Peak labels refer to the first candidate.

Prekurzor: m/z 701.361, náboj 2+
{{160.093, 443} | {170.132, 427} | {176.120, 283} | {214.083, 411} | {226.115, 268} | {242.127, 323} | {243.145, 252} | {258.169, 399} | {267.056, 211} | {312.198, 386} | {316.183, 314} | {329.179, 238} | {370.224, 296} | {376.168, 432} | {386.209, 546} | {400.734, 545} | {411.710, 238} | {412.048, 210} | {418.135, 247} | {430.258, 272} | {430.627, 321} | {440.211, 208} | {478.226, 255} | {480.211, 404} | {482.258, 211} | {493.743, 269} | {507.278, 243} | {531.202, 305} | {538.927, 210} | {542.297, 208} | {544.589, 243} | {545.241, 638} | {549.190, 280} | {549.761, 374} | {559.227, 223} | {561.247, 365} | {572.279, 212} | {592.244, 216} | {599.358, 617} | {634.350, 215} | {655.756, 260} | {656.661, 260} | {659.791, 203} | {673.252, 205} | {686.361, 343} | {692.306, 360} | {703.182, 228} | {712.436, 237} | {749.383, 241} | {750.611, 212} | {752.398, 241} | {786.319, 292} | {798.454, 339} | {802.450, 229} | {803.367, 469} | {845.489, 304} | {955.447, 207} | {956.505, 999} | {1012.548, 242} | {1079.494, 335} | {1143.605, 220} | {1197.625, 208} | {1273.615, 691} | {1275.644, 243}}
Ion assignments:
- y5, 599.358
- y6 +L, 712.436
- y8 +DE, 956.505
- y10 +MW, 1273.615
- b4, 561.247
- b6 +EL, 803.367
- b5-NH3, 673.252
Peptide matches:
#1 KMWDELPEVVR, probability 99%
Mods: none
Molecular formula: C63H100N16O18S
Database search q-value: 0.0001
Observed mass: 1400.707 Da

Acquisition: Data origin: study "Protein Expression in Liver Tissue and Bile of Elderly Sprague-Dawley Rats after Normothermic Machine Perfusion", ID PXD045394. The sample is from Rattus norvegicus. Experimental condition: strain: Sprague-Dawley; material: liver tissue. For digestion, trypsin was used. Spectrometer: impact II.